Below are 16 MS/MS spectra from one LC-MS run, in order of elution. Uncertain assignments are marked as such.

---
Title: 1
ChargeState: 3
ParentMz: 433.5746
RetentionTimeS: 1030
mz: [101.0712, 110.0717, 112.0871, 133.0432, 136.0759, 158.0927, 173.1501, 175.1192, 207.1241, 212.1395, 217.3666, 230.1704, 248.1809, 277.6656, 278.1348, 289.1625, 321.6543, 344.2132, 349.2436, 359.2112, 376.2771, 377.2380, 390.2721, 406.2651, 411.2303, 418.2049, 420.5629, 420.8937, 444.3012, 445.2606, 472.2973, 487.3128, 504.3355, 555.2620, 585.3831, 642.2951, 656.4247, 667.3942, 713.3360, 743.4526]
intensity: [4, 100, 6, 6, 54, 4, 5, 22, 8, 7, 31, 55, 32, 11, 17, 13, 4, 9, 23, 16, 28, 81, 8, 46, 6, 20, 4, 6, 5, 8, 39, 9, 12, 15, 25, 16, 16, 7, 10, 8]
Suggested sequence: (tmt)-ELLASHENR with an M+1 precursor - 0.99
Mods: a TMT 6/10/11-plex tag on the N-terminus
Elemental formula: C52[13C]4H93N16[15N]O18
Bond coverage: 8 of 8
Observed mass: 1297.702 Da (M+1 peak)
Annotation: Imm-H (110.0717), tag ion (230.1704), b2 (472.2973), b3 (585.3831), y1 (175.1192), y3 (418.2049), y4++ (278.1348), y5 (642.2951), b1 (359.2112), b4 (656.4247), y4 (555.2620), y2 (289.1625), y6 (713.3360), b5 (743.4526), Imm-R-NH3 (112.0871), a2 (444.3012), y5++ (321.6543), y1-NH3 (158.0927)

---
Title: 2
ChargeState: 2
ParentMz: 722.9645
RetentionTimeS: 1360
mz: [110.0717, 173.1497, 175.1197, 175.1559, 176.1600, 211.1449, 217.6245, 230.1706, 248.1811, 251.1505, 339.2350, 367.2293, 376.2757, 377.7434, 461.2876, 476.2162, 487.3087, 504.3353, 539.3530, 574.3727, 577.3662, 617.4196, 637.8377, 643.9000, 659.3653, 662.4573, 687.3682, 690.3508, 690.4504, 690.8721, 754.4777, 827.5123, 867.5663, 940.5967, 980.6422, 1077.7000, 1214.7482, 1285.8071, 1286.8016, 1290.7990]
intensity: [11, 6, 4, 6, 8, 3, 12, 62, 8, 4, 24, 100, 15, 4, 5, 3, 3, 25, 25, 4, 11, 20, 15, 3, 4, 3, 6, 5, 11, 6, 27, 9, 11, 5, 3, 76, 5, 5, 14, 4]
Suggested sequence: (tmt)-HPLLHIQK(tmt) with an M+1 precursor - 0.99
Mods: a TMT 6/10/11-plex tag on the N-terminus and a TMT 6/10/11-plex tag on K8
Elemental formula: C62[13C]8H116N16[15N]2O14
Bond coverage: 7 of 7
Observed mass: 1443.914 Da (M+1 peak)
Annotation: b1 (367.2293), y7 (1077.7000), tag ion (230.1706), y4 (754.4777), y7++ (539.3530), y2 (504.3353), a1 (339.2350), y3 (617.4196), y1 (376.2757), b4 (690.4504), y5 (867.5663), b3 (577.3662), Imm-H (110.0717), b5 (827.5123), b6 (940.5967), internal-PLLH (461.2876), y4++ (377.7434), internal-PLLHI (574.3727), internal-LH (251.1505), y2-NH3 (487.3087), a4 (662.4573), y6 (980.6422), internal-PL (211.1449)

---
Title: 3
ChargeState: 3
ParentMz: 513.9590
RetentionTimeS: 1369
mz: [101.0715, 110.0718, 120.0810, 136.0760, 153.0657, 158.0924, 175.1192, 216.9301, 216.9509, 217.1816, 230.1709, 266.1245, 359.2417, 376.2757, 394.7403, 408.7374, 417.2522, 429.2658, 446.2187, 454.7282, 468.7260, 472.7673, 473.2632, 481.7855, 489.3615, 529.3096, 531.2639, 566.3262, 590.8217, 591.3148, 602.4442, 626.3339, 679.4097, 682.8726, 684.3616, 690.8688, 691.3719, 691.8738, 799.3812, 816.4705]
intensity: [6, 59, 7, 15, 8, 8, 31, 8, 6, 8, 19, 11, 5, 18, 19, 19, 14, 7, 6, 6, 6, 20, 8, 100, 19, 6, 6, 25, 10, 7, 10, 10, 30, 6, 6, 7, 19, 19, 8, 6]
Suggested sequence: (tmt)-ADDK(tmt)YEALR with an M+1 precursor - 0.95
Mods: a TMT 6/10/11-plex tag on the N-terminus and a TMT 6/10/11-plex tag on K4
Elemental formula: C62[13C]8H113N15[15N]2O21
Bond coverage: 4 of 8
Observed mass: 1538.855 Da (M+1 peak)
Annotation: y1 (175.1192), tag ion (230.1709), Imm-Y (136.0760), b6++ (590.8217), b7++ (626.3339), y1-NH3 (158.0924), b8++ (682.8726), b3 (531.2639), y3 (359.2417)

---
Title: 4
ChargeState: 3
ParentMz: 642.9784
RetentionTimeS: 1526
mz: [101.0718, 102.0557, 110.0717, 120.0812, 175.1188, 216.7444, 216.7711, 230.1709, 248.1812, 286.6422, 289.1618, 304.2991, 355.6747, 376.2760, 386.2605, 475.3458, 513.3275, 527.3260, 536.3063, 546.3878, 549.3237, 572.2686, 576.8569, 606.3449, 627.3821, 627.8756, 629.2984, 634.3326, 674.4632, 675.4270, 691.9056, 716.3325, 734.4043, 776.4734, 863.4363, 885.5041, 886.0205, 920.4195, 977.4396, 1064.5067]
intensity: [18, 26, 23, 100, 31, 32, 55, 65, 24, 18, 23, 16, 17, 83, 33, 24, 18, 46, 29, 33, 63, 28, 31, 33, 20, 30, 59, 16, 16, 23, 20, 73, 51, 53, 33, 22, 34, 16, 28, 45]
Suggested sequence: (tmt)-GVYGQESGGFSGPGENR - 0.99
Mods: a TMT 6/10/11-plex tag on the N-terminus
Elemental formula: C79[13C]4H124N23[15N]O29
Precursor mass error: +3.3 ppm
Bond coverage: 13 of 16
Observed mass: 1925.913 Da
Specificity: one end was not made by the enzyme
Annotation: Imm-F (120.0812), y7 (716.3325), tag ion (230.1709), b3 (549.3237), y6 (629.2984), b5 (734.4043), b9 (1064.5067), b4 (606.3449), b6 (863.4363), b2 (386.2605), y1 (175.1188), y10 (977.4396), Imm-E (102.0557), y2 (289.1618), y5++ (286.6422), Imm-Q (101.0718), y9 (920.4195)

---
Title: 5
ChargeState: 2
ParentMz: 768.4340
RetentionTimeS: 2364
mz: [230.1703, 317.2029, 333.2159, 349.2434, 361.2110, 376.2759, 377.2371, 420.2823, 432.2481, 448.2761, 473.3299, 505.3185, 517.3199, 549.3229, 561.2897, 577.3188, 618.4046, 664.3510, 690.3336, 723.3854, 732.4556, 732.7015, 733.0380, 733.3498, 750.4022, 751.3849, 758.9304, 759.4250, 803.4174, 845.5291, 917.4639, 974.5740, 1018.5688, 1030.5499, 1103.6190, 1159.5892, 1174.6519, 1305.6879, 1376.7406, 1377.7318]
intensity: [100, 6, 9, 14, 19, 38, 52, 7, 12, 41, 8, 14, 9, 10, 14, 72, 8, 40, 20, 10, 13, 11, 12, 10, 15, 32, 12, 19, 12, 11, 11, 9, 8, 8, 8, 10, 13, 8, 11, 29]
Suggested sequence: (tmt)-MAEELNLEK(tmt) with an M+1 precursor - 0.99
Mods: a TMT 6/10/11-plex tag on the N-terminus and a TMT 6/10/11-plex tag on K9
Elemental formula: C61[13C]8H117N13[15N]2O21S
Bond coverage: 8 of 8
Observed mass: 1534.853 Da (M+1 peak)
Annotation: tag ion (230.1703), y1 (376.2759), b4 (690.3336), b1 (361.2110), prec-NH3++ (759.4250), y2 (505.3185), b3 (561.2897), y8 (1174.6519), b5 (803.4174), b2 (432.2481), prec-H2O++ (758.9304), y5 (845.5291), b6 (917.4639), b8 (1159.5892), a1 (333.2159), y6 (974.5740), y7 (1103.6190), y3 (618.4046), b7 (1030.5499)

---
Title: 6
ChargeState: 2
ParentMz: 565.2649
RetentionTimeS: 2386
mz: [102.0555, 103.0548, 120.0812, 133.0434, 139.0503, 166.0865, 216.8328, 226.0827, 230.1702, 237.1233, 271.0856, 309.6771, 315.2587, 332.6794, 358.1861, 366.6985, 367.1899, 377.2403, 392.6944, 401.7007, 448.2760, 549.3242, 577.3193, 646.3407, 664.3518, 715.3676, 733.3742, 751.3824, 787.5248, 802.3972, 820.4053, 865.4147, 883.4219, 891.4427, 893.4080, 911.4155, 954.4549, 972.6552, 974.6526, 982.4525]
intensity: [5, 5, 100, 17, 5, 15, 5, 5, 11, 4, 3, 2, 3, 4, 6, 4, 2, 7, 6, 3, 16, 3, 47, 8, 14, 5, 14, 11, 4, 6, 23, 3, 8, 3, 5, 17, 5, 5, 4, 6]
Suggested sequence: (tmt)-FAESS(-h2o)C(cam)AF - 0.90
Mods: a TMT 6/10/11-plex tag on the N-terminus, dehydration on S5 and carbamidomethylation on C6
Elemental formula: C48[13C]4H73N10[15N]O15S
Precursor mass error: +3.5 ppm
Bond coverage: 7 of 7
Observed mass: 1128.515 Da
Annotation: Imm-F (120.0812), b3 (577.3193), Imm-C(cam) (133.0434), b2 (448.2760), y1 (166.0865), b4 (664.3518), b5 (733.3742), tag ion (230.1702), b4-H2O (646.3407), b1 (377.2403), b6 (893.4080), Imm-E (102.0555), b5-H2O (715.3676), y2 (237.1233), a3 (549.3242), a6 (865.4147)

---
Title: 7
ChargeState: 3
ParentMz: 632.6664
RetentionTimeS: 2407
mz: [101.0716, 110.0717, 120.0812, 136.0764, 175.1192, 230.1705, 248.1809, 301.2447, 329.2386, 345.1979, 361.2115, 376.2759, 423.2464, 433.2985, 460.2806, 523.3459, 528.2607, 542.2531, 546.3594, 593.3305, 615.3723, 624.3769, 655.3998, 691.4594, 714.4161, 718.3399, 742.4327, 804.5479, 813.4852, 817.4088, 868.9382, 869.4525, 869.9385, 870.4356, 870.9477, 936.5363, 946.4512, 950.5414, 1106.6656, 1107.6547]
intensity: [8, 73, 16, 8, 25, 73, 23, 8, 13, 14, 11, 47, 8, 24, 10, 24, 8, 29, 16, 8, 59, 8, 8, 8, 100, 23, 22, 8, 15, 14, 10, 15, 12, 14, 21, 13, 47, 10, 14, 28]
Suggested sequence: (tmt)-N(deam)MQNVEHVPLTLDR - 0.95
Mods: a TMT 6/10/11-plex tag on the N-terminus and deamidation on N1
Elemental formula: C78[13C]4H135N22[15N]O26S
Precursor mass error: -0.0 ppm
Bond coverage: 7 of 13
Observed mass: 1894.977 Da
Annotation: y6 (714.4161), Imm-H (110.0717), tag ion (230.1705), b6 (946.4512), b7++ (542.2531), y1 (175.1192), b4 (718.3399), y7 (813.4852), b5 (817.4088), b1 (345.1979), y8 (950.5414), Imm-Q (101.0716)

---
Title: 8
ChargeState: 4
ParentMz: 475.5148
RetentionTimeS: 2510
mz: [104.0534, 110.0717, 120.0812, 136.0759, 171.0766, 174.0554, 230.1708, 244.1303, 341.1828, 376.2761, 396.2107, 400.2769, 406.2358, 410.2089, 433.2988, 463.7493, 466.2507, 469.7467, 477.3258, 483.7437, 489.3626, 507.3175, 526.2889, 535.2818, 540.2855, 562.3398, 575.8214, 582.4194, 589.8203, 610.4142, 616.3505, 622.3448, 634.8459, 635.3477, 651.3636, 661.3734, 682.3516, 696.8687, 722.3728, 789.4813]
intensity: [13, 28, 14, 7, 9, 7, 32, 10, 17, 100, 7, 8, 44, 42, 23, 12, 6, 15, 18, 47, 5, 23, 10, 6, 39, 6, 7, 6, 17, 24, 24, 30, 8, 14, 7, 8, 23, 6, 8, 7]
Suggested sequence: (tmt)-EWHHFLVVN(deam)MK(tmt) - 0.99
Mods: a TMT 6/10/11-plex tag on the N-terminus, deamidation on N9 and a TMT 6/10/11-plex tag on K11
Elemental formula: C84[13C]8H137N19[15N]2O20S
Precursor mass error: +1.2 ppm
Bond coverage: 8 of 10
Observed mass: 1898.030 Da
Annotation: y1 (376.2761), b5++ (483.7437), b4++ (410.2089), b6++ (540.2855), tag ion (230.1708), y3 (622.3448), Imm-H (110.0717), b3 (682.3516), y2 (507.3175), b7++ (589.8203), Imm-F (120.0812), Imm-M (104.0534), internal-HHFL (535.2818), b9++ (696.8687)

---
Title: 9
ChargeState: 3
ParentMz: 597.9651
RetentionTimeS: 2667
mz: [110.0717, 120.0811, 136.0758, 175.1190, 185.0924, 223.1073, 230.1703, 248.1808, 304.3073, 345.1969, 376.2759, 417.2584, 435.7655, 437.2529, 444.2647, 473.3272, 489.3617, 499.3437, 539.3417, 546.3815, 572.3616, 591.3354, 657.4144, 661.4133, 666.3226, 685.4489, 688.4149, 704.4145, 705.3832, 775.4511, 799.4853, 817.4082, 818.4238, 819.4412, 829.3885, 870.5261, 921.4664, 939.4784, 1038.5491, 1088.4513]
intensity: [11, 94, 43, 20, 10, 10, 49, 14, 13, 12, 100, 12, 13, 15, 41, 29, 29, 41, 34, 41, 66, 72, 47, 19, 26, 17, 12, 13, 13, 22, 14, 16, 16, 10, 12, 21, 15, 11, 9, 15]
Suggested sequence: (tmt)-DVFLN(deam)GSYNDYVR - 0.99
Mods: a TMT 6/10/11-plex tag on the N-terminus and deamidation on N5
Elemental formula: C78[13C]4H119N18[15N]O26
Precursor mass error: +3.2 ppm
Bond coverage: 9 of 12
Observed mass: 1790.873 Da
Annotation: Imm-F (120.0811), b3 (591.3354), tag ion (230.1703), Imm-Y (136.0758), b2 (444.2647), y5 (666.3226), y1 (175.1190), y3 (437.2529), y9 (1088.4513), b4 (704.4145), b1 (345.1969), y6 (829.3885), b5 (819.4412)

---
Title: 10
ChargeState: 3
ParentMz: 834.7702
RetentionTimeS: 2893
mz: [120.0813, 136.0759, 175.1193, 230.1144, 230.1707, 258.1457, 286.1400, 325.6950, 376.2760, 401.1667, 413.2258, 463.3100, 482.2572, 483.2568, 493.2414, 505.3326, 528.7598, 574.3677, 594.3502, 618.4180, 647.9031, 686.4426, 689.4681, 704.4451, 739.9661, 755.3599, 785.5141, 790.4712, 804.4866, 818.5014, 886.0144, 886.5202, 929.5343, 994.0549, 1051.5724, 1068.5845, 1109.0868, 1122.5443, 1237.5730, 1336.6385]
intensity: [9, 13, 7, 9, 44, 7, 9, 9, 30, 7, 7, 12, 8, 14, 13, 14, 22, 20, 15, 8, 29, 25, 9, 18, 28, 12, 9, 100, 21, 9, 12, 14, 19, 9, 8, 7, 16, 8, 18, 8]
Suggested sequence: DGIDDESYEAIFK(tmt)PVMSK(tmt) - 0.99
Mods: a TMT 6/10/11-plex tag on K13 and a TMT 6/10/11-plex tag on K18
Elemental formula: C106[13C]8H178N22[15N]2O36S
Precursor mass error: +4.9 ppm
Bond coverage: 14 of 17
Observed mass: 2501.289 Da
Annotation: y5 (790.4712), tag ion (230.1707), y1 (376.2760), y7++ (647.9031), y9++ (739.9661), y10++ (804.4866), y6++ (574.3677), y12++ (929.5343), y8++ (704.4451), y15++ (1109.0868), y3 (594.3502), y11++ isotope (886.5202), internal-FK(tmt) (505.3326), Imm-Y (136.0759), y11++ (886.0144), y2 (463.3100), b3 (286.1400), y13++ (994.0549), Imm-F (120.0813), y14++ (1051.5724), internal-IFK(tmt) (618.4180), a3 (258.1457), b4 (401.1667)

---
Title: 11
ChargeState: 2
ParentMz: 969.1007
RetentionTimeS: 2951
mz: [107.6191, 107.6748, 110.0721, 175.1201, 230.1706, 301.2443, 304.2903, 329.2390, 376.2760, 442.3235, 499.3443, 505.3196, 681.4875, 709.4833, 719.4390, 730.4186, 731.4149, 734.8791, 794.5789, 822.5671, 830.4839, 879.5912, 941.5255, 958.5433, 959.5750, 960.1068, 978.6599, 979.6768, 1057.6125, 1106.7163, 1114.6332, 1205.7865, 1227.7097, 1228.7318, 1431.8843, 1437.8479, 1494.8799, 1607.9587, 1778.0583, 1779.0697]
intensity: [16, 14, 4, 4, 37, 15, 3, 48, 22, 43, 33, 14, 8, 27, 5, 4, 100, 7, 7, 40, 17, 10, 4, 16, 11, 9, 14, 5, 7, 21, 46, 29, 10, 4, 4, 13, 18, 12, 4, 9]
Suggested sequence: (tmt)-VLGPLIGVQVPEEK(tmt) with an M+1 precursor - 0.99
Mods: a TMT 6/10/11-plex tag on the N-terminus and a TMT 6/10/11-plex tag on K14
Elemental formula: C84[13C]8H156N18[15N]2O24
Bond coverage: 11 of 13
Observed mass: 1936.187 Da (M+1 peak)
Annotation: y4 (731.4149), b1 (329.2390), y8 (1114.6332), b2 (442.3235), b6 (822.5671), tag ion (230.1706), b3 (499.3443), b10 (1205.7865), b5 (709.4833), y1 (376.2760), b9 (1106.7163), y12 (1494.8799), y5 (830.4839), y6 (958.5433), a1 (301.2443), y2 (505.3196), b8 (978.6599), y11 (1437.8479), y13 (1607.9587), y9 (1227.7097), b7 (879.5912), a5 (681.4875), y7 (1057.6125), y6-NH3 (941.5255), b12 (1431.8843)

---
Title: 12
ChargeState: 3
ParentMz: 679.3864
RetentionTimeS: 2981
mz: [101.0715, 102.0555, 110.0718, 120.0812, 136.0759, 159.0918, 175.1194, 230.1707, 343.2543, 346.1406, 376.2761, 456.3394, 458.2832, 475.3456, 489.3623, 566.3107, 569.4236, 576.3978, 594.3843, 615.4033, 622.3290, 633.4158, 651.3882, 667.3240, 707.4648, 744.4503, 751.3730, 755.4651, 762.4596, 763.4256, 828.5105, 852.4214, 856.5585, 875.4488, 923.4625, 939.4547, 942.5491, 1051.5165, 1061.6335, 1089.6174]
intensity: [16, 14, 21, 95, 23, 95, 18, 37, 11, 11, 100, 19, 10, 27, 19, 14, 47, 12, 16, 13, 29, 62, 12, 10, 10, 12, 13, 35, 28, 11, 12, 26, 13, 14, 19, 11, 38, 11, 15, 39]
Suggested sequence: (tmt)-LLLWTQQATEGYAGVR with an M+1 precursor - 0.90
Mods: a TMT 6/10/11-plex tag on the N-terminus
Elemental formula: C90[13C]4H148N23[15N]O26
Bond coverage: 10 of 15
Observed mass: 2035.137 Da (M+1 peak)
Annotation: Imm-W (159.0918), b3 (569.4236), tag ion (230.1707), y6 (622.3290), y8 (852.4214), Imm-Y (136.0759), b2 (456.3394), y9 (923.4625), y1 (175.1194), Imm-Q (101.0715), Imm-E (102.0555), b5 (856.5585), y7 (751.3730), b1 (343.2543), y10 (1051.5165)

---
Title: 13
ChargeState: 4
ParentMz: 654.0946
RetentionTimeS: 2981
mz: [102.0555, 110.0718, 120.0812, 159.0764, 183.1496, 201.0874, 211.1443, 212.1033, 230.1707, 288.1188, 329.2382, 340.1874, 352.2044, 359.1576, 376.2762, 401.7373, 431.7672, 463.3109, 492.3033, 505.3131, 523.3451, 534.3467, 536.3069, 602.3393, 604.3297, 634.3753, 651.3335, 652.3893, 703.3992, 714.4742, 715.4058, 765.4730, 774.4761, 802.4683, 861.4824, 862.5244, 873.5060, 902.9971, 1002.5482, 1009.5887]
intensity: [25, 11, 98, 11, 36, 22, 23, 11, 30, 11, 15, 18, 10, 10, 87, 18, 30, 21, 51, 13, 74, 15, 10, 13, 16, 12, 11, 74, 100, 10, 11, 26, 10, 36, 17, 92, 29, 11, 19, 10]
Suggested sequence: (tmt)-VYPNVAEN(deam)ESAEAFPLEFK(tmt) - 0.85
Mods: a TMT 6/10/11-plex tag on the N-terminus, deamidation on N8 and a TMT 6/10/11-plex tag on K19
Elemental formula: C115[13C]8H183N23[15N]2O37
Precursor mass error: +2.9 ppm
Bond coverage: 12 of 18
Observed mass: 2612.349 Da
Annotation: b4 (703.3992), Imm-F (120.0812), y5 (862.5244), y1 (376.2762), y2 (523.3451), y3 (652.3893), b2 (492.3033), internal-PL-CO (183.1496), b5 (802.4683), y5++ (431.7672), tag ion (230.1707), b6 (873.5060), y4 (765.4730), Imm-E (102.0555), internal-PL (211.1443), internal-AE (201.0874), b7 (1002.5482), internal-PLE (340.1874), b1 (329.2382), y3-H2O (634.3753), internal-ESA (288.1188), internal-PN (212.1033), internal-SA (159.0764), y6 (1009.5887), a5 (774.4761), internal-SAEA (359.1576)

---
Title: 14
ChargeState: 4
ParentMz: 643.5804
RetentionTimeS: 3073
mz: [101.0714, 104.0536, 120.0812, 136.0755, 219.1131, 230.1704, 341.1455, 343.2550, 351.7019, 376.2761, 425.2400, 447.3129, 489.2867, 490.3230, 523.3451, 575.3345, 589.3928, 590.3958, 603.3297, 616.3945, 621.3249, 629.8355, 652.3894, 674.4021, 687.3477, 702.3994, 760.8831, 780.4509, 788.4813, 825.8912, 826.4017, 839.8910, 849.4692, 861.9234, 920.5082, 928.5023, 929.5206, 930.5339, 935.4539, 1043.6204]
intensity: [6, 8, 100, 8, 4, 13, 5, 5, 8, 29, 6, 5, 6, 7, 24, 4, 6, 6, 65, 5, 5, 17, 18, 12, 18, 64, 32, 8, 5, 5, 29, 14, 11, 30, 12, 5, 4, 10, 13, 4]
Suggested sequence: (tmt)-ATSNVFAMFDQSQIQEFK(tmt) with a sodium ion in place of a proton (+21.982 Da); the site is not settled - 0.90
Observed mass: 2570.292 Da
Annotation: Imm-F (120.0812), b4 (603.3297), b5 (702.3994), y10++ (760.8831), y12++ (861.9234), y11++ (826.4017), y1 (376.2761), y2 (523.3451), y3 (652.3894), y9++ (687.3477), tag ion (230.1704), y13++ (935.4539), b7 (920.5082), a5 (674.4021), b6 (849.4692), Imm-M (104.0536), y4 (780.4509), b3 (489.2867), Imm-Q (101.0714), internal-FA (219.1131), a4 (575.3345)

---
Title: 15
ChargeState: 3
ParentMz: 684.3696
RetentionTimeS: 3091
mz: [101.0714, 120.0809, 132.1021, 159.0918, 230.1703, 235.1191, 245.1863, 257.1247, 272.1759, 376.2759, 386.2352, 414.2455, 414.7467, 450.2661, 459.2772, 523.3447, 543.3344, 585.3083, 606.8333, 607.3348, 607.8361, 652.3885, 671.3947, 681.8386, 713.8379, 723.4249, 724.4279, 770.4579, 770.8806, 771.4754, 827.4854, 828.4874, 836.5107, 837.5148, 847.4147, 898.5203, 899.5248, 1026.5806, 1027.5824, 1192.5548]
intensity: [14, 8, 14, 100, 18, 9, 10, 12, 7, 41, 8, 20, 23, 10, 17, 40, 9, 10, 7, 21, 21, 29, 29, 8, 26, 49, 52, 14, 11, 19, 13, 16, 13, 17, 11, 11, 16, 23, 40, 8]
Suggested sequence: (tmt)-TQPM(ox)TC(cam)DLPHLPGLLL - 0.65
Observed mass: 2050.087 Da
Annotation: b10++ (713.8379), tag ion (230.1703), b2 (459.2772), Imm-Q (101.0714), y1 (132.1021), b13++ (847.4147), y2 (245.1863), b8 (1192.5548)

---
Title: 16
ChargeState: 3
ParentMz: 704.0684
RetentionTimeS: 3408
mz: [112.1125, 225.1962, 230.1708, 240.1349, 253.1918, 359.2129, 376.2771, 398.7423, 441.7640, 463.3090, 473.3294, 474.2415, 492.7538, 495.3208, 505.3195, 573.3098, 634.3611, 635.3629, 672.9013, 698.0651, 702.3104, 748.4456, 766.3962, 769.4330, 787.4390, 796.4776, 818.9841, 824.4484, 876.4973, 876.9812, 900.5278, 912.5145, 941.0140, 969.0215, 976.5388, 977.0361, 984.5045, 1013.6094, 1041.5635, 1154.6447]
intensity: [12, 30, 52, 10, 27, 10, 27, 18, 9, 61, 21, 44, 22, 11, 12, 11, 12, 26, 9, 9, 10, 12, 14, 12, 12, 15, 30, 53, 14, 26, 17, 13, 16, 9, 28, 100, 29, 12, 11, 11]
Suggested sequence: not identified
Observed mass: 2109.183 Da

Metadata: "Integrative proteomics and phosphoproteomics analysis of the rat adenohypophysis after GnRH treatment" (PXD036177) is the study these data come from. Source organism: Rattus norvegicus. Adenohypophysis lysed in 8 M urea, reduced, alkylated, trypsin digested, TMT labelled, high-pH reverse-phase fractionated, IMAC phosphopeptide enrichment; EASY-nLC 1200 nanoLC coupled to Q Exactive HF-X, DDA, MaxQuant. The sample: material: adenohypophysis; multiplexed conditions: negative control and GnRH (gonadorelin) treated. The peptides result from digestion with trypsin. Fragmentation technique: HCD.